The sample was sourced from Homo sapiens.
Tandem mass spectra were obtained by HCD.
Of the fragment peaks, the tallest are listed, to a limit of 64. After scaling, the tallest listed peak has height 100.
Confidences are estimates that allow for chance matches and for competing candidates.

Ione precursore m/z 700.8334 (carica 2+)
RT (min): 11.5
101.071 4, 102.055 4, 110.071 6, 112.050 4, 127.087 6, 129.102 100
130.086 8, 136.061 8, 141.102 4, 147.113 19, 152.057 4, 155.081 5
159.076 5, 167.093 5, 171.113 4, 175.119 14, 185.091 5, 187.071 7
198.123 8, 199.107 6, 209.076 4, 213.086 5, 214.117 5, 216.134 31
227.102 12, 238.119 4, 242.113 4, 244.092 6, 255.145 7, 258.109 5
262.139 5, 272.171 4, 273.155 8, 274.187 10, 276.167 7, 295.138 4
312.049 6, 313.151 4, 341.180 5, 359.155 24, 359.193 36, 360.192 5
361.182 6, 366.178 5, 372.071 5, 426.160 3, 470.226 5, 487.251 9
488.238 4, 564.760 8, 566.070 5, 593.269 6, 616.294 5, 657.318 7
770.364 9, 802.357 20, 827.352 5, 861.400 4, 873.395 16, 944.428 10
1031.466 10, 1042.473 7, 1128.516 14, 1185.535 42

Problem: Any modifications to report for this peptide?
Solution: No modifications to list.

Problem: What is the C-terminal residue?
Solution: K, that is, lysine.

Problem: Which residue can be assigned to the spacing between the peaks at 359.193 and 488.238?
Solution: For a gap of 129.045, the match is glutamate (E), with residue mass 129.043.

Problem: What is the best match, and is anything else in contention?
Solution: SKGPSAAGEQEPDK
Est. probability: 99%

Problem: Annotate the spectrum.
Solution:
129.102 y1-H2O
1185.535 y12
359.193 y3
216.134 b2
802.357 y7
147.113 y1
873.395 y8
1128.516 y11
227.102 int EP
944.428 y9
1031.466 y10
130.086 y1-NH3
198.123 b2-H2O
273.155 b3
564.760 y11^2+
1042.473 b11
255.145 b3-H2O
187.071 int GE
657.318 y13^2+
127.087 int GP-CO
199.107 b2-NH3
593.269 y12^2+
262.139 y2
258.109 int EQ
155.081 int GP
185.091 int PS
159.076 int SA
213.086 int PD
341.180 y3-H2O
616.294 y5
470.226 y4-H2O
242.113 int GPS
488.238 y4
101.071 immonium Q
102.055 immonium E
313.151 int GPSA

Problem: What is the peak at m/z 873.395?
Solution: Peak m/z 873.395 -> y8: the last 8 residues (AGEQEPDK), charge 1+.